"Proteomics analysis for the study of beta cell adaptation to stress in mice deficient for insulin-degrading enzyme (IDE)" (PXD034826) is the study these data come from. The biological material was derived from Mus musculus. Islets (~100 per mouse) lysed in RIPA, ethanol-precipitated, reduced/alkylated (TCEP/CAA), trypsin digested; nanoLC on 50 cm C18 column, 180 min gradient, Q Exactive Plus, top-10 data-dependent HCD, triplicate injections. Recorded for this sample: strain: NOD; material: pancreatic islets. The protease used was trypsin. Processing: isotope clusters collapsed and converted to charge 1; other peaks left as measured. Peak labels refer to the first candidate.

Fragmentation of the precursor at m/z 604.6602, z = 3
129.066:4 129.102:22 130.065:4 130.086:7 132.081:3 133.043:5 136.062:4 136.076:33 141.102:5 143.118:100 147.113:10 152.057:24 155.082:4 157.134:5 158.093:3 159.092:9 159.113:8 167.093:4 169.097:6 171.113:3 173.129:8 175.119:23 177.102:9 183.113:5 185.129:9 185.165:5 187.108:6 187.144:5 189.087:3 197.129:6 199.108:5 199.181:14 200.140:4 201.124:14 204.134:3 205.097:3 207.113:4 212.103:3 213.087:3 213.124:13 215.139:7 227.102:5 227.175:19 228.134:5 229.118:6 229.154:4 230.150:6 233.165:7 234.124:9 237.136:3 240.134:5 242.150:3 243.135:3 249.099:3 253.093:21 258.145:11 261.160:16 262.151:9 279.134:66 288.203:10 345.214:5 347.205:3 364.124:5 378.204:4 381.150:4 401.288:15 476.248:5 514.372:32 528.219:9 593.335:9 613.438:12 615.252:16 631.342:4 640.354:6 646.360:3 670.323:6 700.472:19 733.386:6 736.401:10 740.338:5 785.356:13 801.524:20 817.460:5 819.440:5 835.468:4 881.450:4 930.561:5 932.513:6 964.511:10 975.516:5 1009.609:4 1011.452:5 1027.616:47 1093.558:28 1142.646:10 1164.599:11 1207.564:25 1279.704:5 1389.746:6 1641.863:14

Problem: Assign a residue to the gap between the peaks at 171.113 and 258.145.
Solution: The separation is 87.032, consistent with serine (S) at residue mass 87.032.

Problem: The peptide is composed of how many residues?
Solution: Its length is 15 residues.

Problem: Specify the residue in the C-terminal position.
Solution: Arginine, i.e. R.

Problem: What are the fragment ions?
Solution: 143.118 (a1) | 158.093 (y1-NH3) | 171.113 (b1) | 175.119 (y1) | 230.150 (a2) | 240.134 (b2-H2O) | 258.145 (b2) | 288.203 (y2) | 381.150 (internal QHD) | 401.288 (y3) | 514.372 (y4) | 528.219 (internal FQHD) | 613.438 (y5) | 631.342 (y11-H2O^2) | 640.354 (y11^2) | 700.472 (y6) | 785.356 (b6) | 801.524 (y7) | 819.440 (b14^2) | 930.561 (y8) | 1009.609 (y9-H2O) | 1011.452 (b8) | 1027.616 (y9) | 1142.646 (y10) | 1279.704 (y11) | 1389.746 (y12-H2O) | 1641.863 (y14)

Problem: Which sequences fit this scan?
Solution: (cam)-LSFQHDPETSVLILR (confidence 0.85)

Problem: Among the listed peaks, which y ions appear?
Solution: y1, y2, y3, y4, y5, y6, y7, y8, y9, y10, y11 and y14.

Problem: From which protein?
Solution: Neutral alpha-glucosidase AB (Ganab, Q8BHN3), residues 915 to 929.

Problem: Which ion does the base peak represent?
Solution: The signal at m/z 143.118 corresponds to a1, namely the first residue (L), charge 1+, minus CO.